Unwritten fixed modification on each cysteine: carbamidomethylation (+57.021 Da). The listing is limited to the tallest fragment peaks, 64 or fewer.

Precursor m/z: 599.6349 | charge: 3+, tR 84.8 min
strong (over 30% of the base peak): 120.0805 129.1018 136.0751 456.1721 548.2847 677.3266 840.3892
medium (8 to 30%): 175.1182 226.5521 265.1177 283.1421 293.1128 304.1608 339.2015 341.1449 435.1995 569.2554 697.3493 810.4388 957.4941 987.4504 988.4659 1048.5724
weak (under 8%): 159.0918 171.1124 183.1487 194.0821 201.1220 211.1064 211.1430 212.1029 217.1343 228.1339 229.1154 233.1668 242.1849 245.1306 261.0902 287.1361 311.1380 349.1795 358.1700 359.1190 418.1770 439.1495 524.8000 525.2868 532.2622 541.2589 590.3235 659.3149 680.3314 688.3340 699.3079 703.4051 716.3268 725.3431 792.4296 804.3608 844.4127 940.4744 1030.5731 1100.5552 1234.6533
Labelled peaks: 120.08 -> immonium F | 136.08 -> immonium Y | 175.12 -> y(1) | 201.12 -> int(DI-CO) | 212.10 -> int(PN) | 217.13 -> int(LM-CO) | 229.12 -> int(DI) | 242.18 -> b(2) | 245.13 -> int(LM) | 261.09 -> int(ME) | 265.12 -> int(YE-CO) | 283.14 -> int(FY-CO) | 287.14 -> y(2)-NH3 | 293.11 -> int(YE) | 304.16 -> y(2) | 311.14 -> int(FY) | 341.14 -> int(PNE) | 349.18 -> b(6)^2 | 359.12 -> int(NED) | 418.18 -> y(3)-NH3 | 435.20 -> y(3) | 456.17 -> int(PNED) | 548.28 -> y(4) | 569.26 -> int(PNEDI) | 659.31 -> y(5)-H2O | 677.33 -> y(5) | 680.33 -> b(6)-NH3 | 697.35 -> b(6) | 716.33 -> int(PNEDIF) | 792.43 -> b(7)-H2O | 810.44 -> b(7) | 840.39 -> y(6) | 940.47 -> b(8)-NH3 | 957.49 -> b(8) | 987.45 -> y(7) | 1100.56 -> y(8)
Call: IKPNEDIFYELMER (prob. 98%)
Modified residues: none
Elemental formula: C81H125N19O25S
Calculated mass: 1795.8815 Da
Mass error: +0.8 ppm
Share of listed intensity explained: 75%
Bond coverage: 9 of 13
Source protein: HAD family phosphatase (CBS1_08855, A0ABX5QUK2)
Location: 146-159
Protein's organism: Fervidobacterium changbaicum
Precursor neutral mass: 1795.883 Da
Residues whose order the peaks leave open: I1-K2, P3-D6

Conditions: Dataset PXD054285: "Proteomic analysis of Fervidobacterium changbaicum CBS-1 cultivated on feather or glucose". The sample originates from Fervidobacterium changbaicum. Comparative shotgun proteomics of the thermophilic bacterium Fervidobacterium changbaicum CBS-1 grown anaerobically on chicken feather or glucose as sole carbon source. Cellular proteome and exoproteome were analysed to find enzymes involved in feather keratin degradation. Recorded for this sample: strain: CBS-1; genome: CP026721. Enzyme used for proteolysis: trypsin. Tandem mass spectra were obtained on Orbitrap Exploris 480.